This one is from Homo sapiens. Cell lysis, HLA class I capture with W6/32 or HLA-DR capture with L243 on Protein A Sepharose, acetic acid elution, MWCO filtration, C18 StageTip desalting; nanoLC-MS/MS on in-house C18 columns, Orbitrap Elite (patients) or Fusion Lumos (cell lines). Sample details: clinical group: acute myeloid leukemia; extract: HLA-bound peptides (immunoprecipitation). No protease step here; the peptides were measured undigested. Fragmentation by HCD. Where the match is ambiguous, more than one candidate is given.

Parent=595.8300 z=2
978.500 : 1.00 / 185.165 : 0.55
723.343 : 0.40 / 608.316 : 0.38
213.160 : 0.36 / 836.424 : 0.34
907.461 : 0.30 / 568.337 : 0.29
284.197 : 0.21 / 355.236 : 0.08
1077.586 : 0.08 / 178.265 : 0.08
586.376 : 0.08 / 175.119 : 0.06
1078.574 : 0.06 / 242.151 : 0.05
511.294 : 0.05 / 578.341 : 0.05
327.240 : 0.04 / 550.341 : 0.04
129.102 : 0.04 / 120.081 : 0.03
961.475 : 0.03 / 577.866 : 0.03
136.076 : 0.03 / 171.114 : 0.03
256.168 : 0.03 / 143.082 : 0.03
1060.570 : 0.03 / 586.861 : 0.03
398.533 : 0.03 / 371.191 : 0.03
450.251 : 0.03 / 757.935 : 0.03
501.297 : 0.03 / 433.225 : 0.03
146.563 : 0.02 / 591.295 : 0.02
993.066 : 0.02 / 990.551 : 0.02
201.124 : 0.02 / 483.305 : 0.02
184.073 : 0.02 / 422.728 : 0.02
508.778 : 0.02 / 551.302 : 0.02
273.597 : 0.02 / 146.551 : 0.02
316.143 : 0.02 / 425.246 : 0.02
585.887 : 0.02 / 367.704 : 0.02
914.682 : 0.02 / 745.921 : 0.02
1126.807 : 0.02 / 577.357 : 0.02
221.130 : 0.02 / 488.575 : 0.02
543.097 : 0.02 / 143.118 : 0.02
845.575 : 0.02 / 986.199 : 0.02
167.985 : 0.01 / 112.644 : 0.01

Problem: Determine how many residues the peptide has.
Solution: 11 residues long.

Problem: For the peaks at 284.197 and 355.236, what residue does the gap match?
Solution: A gap of 71.039 fits alanine (A), residue mass 71.037.

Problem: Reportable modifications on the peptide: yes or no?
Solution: Negative.

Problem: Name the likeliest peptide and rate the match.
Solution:
1. IVAALDGTFQR - almost certain

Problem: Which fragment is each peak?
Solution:
120.081: immonium F
143.082: internal AA
143.118: internal VA-CO
171.114: internal VA
175.119: y_1
185.165: a_2
213.160: b_2
242.151: internal VAA
256.168: internal AAL
284.197: b_3
327.240: a_4
355.236: b_4
371.191: internal AALD
433.225: y_3-NH3
450.251: y_3
551.302: y_4
591.295: y_5-NH3
608.316: y_5
723.343: y_6
836.424: y_7
907.461: y_8
961.475: y_9-NH3
978.500: y_9
1077.586: y_10